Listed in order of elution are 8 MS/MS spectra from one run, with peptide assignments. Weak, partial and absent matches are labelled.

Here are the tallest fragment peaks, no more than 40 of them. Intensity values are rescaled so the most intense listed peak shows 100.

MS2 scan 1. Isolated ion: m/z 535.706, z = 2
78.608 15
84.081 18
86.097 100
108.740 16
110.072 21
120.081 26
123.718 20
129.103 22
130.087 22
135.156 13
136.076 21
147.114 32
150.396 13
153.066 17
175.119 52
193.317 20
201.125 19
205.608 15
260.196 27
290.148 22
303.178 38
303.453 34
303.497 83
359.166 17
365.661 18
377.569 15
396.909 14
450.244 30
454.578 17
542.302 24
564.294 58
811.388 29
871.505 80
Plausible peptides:
1) [-17.0265]-QC[+58.0055]SM[+15.9949]NFQR (fairly confident)
Peak identities:
mz,ion
175.12,y1
303.18,y2
450.24,y3
564.29,y4
120.08,immonium F

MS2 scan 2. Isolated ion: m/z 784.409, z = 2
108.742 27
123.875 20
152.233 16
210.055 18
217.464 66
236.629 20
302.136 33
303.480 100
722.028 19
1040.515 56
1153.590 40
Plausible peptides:
1) AETLLNESDHIAVR (tentative)
Peak identities:
mz,ion
1040.52,y9
1153.59,y10
302.14,b3

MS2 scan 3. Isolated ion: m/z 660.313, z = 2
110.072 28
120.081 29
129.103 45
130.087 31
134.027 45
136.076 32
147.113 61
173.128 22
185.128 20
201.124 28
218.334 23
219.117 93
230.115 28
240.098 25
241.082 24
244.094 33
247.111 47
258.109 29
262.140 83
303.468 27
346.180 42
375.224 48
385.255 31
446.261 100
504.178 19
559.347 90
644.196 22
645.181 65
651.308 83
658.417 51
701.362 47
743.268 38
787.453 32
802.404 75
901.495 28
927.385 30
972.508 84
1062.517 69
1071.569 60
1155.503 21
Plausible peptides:
1) QEC[+58.0055]NEVLALDK (fairly confident)
Peak identities:
mz,ion
147.11,y1
262.14,y2
375.22,y3
446.26,y4
559.35,y5
658.42,y6
787.45,y7
901.50,y8
1062.52,y9
258.11,b2
129.10,y1-H2O
130.09,y1-NH3
240.10,b2-H2O
241.08,b2-NH3
644.20,b5-H2O
645.18,b5-NH3
743.27,b6-H2O
927.39,b8-H2O
1155.50,b10-H2O
230.12,a2
651.31,precursor-H2O^2
185.13,internal LA
244.09,internal NE
504.18,internal C[+58.0055]NEV

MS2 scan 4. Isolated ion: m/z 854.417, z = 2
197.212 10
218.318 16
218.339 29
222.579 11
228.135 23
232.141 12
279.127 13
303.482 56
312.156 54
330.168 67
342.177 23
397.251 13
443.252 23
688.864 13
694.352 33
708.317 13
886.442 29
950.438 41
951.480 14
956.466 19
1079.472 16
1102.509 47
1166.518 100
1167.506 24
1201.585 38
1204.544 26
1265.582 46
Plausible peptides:
1) DTIIVSEGANTM(ox)DIGR (fairly confident)
Peak identities:
mz,ion
232.14,y2
950.44,y9
1079.47,y10
1166.52,y11
1265.58,y12
330.17,b3
443.25,b4
886.44,b9
1102.51,y11-CH4SO
1201.59,y12-CH4SO
312.16,b3-H2O

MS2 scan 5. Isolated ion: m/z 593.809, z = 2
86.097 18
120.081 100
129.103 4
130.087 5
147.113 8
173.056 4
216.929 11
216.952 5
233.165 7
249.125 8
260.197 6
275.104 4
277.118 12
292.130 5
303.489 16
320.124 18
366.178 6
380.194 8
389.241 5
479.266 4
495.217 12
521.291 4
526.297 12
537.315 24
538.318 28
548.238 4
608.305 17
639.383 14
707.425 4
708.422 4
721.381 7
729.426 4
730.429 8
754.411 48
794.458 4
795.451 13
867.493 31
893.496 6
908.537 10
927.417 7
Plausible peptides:
1) DGFIDLHELK (confident)
Peak identities:
mz,ion
147.11,y1
260.20,y2
389.24,y3
526.30,y4
639.38,y5
754.41,y6
867.49,y7
173.06,b2
320.12,b3
548.24,b5
927.42,b8
129.10,y1-H2O
130.09,y1-NH3
292.13,a3
366.18,internal DLH
380.19,internal LHE
479.27,internal IDLH
495.22,internal DLHE
86.10,immonium L/I
120.08,immonium F

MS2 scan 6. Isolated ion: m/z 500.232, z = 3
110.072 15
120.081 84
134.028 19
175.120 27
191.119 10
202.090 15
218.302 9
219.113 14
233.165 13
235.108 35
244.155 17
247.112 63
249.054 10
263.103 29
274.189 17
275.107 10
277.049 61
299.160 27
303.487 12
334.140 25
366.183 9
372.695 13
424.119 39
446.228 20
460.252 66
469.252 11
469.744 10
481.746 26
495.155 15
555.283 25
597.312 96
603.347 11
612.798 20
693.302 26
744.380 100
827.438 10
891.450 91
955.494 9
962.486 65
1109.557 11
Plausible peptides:
1) IC[+58.0055]DFAFFHGVER (fairly confident)
Peak identities:
mz,ion
175.12,y1
460.25,y4
597.31,y5
299.16,y5^2
744.38,y6
372.70,y6^2
891.45,y7
446.23,y7^2
962.49,y8
481.75,y8^2
1109.56,y9
555.28,y9^2
612.80,y10^2
693.30,y11^2
275.11,b2
247.11,a2
191.12,internal FA-CO
219.11,internal FA
235.11,internal DF-CO
249.05,internal C[+58.0055]D-CO
263.10,internal DF
277.05,internal C[+58.0055]D
334.14,internal DFA
366.18,internal FAF
424.12,internal C[+58.0055]DF
495.16,internal C[+58.0055]DFA
110.07,immonium H
120.08,immonium F

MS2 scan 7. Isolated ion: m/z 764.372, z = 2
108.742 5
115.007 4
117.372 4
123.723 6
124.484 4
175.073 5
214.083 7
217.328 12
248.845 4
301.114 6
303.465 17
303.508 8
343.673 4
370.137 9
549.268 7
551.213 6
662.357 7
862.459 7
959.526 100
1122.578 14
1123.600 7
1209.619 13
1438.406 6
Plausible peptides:
1) SSGSSYPSLLQC[+58.0055]LK (fairly confident)
Peak identities:
mz,ion
549.27,y4
662.36,y5
862.46,y7
959.53,y8
1122.58,y9
1209.62,y10
175.07,b2
214.08,b3-H2O
301.11,b4-H2O
551.21,b6-H2O

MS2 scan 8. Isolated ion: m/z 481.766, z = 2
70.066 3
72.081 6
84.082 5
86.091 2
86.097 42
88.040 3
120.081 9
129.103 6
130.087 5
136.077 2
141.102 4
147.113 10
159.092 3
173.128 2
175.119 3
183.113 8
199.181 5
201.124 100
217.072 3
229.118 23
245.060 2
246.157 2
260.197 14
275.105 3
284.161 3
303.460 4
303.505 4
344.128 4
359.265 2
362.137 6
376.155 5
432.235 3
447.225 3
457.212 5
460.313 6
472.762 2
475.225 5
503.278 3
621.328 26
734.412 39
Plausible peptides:
1) DLLC[+58.0055]TVLK (fairly confident)
Peak identities:
mz,ion
147.11,y1
260.20,y2
359.27,y3
460.31,y4
621.33,y5
734.41,y6
229.12,b2
129.10,y1-H2O
130.09,y1-NH3
88.04,a1
201.12,a2
472.76,precursor-H2O^2
275.11,internal LC[+58.0055]
344.13,internal C[+58.0055]TV-H2O
362.14,internal C[+58.0055]TV
376.16,internal LC[+58.0055]T
475.23,internal LC[+58.0055]TV
72.08,immonium V
84.08,immonium K-NH3
86.10,immonium L/I

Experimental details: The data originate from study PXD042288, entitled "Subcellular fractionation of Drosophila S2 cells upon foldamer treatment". Species of origin: Drosophila melanogaster. Sample conditions: material: cultured cells; medium: Schneider's Drosophila medium; time: 48 h. Digested with trypsin. MS/MS on Q Exactive HF, fragmentation by HCD.